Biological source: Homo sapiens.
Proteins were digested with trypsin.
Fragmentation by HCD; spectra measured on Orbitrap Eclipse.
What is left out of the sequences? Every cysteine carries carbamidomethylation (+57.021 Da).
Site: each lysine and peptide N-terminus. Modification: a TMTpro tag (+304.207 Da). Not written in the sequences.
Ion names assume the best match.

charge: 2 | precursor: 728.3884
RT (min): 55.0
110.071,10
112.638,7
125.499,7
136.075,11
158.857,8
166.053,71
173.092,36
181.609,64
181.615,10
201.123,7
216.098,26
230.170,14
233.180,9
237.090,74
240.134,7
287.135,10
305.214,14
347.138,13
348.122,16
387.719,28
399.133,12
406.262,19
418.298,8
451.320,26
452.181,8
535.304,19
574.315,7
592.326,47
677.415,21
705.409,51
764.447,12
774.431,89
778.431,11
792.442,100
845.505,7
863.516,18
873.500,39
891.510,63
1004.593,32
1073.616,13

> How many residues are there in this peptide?
11 residues.

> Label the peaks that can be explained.
166.053 y1; 173.092 y2-CH4SO; 201.123 LS internal; 216.098 SQ internal; 237.090 y2; 287.135 SQA internal; 305.214 cleaved tag; 347.138 y3-H2O; 348.122 y3-NH3; 406.262 b1; 452.181 y4; 535.304 b2; 574.315 b3-H2O; 592.326 b3; 677.415 a4; 705.409 b4; 764.447 a5; 774.431 b5-H2O; 792.442 b5; 863.516 a6; 873.500 b6-H2O; 891.510 b6; 1004.593 b7; 1073.616 b8-H2O

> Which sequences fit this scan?
#1 TEGLSVLSQAM[Oxidation], near certain

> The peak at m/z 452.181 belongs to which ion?
Identity of m/z 452.181: y4 - the last 4 residues (SQAM), charge 1+.

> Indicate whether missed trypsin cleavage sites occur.
Missed cleavages: none.

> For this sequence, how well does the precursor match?
Using the theoretical m/z of 728.3878, one obtains an error of +0.8 ppm.